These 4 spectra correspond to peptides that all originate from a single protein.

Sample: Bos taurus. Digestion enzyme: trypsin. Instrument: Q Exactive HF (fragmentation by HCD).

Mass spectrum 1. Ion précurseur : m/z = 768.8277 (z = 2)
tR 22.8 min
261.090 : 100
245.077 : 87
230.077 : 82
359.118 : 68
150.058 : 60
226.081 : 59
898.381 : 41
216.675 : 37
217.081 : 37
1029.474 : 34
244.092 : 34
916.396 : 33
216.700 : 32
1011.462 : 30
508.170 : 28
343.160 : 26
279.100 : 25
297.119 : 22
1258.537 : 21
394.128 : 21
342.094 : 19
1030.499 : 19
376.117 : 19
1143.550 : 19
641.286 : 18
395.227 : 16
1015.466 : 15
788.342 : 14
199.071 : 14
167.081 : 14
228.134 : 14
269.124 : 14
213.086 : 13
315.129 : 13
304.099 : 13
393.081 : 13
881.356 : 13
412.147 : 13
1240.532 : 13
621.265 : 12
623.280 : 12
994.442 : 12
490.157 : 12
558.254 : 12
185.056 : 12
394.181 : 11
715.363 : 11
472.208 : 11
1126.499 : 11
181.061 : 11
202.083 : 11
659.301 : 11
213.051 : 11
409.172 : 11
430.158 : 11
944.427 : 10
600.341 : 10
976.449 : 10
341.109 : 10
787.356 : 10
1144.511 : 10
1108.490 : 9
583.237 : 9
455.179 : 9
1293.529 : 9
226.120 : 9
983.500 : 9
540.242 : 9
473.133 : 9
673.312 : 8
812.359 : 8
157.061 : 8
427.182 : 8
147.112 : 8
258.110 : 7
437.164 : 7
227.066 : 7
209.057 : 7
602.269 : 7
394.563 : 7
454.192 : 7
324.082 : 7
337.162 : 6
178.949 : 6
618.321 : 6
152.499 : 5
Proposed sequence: ENADKTEQINDEM
Chance of being right: 99%
Other possibilities: none
What each peak is: {"y1": 150.058, "y2": 279.100, "y3": 394.128, "y4": 508.170, "y5": 621.265, "b2": 244.092, "b3": 315.129, "b4": 430.158, "b5": 558.254, "b6": 659.301, "b7": 788.342, "b8": 916.396, "b9": 1029.474, "b11": 1258.537, "y2-H2O": 261.090, "y3-H2O": 376.117, "y4-H2O": 490.157, "b2-H2O": 226.081, "b2-NH3": 227.066, "b3-H2O": 297.119, "b4-H2O": 412.147, "b5-H2O": 540.242, "b6-H2O": 641.286, "b8-H2O": 898.381, "b9-H2O": 1011.462, "b10-NH3": 1126.499, "b11-H2O": 1240.532, "internal-ND-CO": 202.083, "internal-DE-CO": 217.081, "internal-IN": 228.134, "internal-ND": 230.077, "internal-DE": 245.077, "internal-EQ": 258.110, "internal-NDE-H2O": 341.109, "internal-IND": 343.160, "internal-NDE": 359.118}

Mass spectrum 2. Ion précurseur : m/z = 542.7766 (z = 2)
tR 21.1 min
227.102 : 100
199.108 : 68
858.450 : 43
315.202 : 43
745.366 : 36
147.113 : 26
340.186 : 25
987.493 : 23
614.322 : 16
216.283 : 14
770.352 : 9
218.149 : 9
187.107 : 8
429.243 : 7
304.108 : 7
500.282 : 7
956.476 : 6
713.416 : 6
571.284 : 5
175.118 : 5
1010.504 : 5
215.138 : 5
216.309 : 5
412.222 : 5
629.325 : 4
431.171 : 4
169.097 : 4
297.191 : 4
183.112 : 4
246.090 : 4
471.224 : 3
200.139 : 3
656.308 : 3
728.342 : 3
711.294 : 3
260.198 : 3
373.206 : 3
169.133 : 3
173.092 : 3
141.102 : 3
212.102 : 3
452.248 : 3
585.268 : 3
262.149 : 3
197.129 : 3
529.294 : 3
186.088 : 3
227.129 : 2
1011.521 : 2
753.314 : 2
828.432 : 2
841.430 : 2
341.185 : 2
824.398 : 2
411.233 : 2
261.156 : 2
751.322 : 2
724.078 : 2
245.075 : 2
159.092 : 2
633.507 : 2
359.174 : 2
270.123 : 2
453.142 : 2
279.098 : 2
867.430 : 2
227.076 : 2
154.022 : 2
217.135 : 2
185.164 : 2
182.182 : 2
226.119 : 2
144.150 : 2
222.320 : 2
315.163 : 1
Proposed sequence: PEIMNANPAK
Chance of being right: 99%
Other possibilities: none
What each peak is: {"y1": 147.113, "y2": 218.149, "y3": 315.202, "y4": 429.243, "y5": 500.282, "y6": 614.322, "y7": 745.366, "y8": 858.450, "y9": 987.493, "b2": 227.102, "b3": 340.186, "b4": 471.224, "b5": 585.268, "b6": 656.308, "b7": 770.352, "y2-H2O": 200.139, "y3-H2O": 297.191, "y4-H2O": 411.233, "y4-NH3": 412.222, "y7-NH3": 728.342, "y8-NH3": 841.430, "b7-NH3": 753.314, "a2": 199.108, "internal-PA-CO": 141.102, "internal-PA": 169.097, "internal-NA": 186.088, "internal-NP": 212.102, "internal-MN": 246.090, "internal-IMN": 359.174, "internal-MNAN": 431.171}

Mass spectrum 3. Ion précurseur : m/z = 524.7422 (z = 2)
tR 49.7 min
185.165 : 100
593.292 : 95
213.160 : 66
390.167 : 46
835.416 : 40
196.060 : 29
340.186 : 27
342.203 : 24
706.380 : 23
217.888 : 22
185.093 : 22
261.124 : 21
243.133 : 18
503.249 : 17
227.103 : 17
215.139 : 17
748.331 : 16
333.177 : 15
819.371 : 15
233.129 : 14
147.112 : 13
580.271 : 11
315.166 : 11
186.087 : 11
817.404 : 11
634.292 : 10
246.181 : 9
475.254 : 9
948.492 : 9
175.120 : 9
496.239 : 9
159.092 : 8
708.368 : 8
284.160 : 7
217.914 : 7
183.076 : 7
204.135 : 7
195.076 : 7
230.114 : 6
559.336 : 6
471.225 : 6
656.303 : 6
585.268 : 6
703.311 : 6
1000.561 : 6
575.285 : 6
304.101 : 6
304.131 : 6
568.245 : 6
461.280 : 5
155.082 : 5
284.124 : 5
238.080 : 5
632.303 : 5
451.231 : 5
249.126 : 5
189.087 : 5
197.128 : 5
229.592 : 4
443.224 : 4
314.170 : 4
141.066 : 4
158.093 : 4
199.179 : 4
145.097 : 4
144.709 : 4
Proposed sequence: YPEIMNANP
Chance of being right: 99%
Other possibilities: none
What each peak is: {"y2": 230.114, "b2": 261.124, "b3": 390.167, "b4": 503.249, "b5": 634.292, "b6": 748.331, "b7": 819.371, "y3-NH3": 284.124, "a2": 233.129, "a4": 475.254}

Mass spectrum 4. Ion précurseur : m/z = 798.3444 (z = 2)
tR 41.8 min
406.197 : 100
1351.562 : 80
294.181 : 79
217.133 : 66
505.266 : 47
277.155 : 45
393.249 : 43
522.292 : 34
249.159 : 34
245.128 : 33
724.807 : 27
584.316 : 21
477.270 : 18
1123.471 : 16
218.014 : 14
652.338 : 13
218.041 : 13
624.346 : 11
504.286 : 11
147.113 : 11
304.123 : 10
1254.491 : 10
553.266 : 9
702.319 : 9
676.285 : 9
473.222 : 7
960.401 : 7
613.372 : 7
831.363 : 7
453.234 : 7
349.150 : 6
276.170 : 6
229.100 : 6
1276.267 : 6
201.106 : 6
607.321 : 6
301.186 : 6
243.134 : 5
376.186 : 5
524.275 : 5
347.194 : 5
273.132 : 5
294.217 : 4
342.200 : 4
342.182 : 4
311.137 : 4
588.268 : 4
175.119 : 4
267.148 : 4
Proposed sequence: FPPMYEENSRDNP
Chance of being right: 99%
Other possibilities: none
What each peak is: {"y5": 588.268, "y6": 702.319, "y7": 831.363, "y8": 960.401, "y9": 1123.471, "y10": 1254.491, "y11": 1351.562, "y11 2+": 676.285, "y12 2+": 724.807, "b2": 245.128, "b3": 342.182, "b4": 473.222, "a2": 217.133}

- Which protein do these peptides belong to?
  Secretogranin-2 (SCG2, P20616).

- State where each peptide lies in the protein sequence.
  FPPMYEENSRDNP (165-177), ENADKTEQINDEM (269-281), YPEIMNANP (511-519), PEIMNANPAK (512-521).

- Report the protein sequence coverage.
  Of the 613 residues in the protein, the peptides cover 37, or 6%.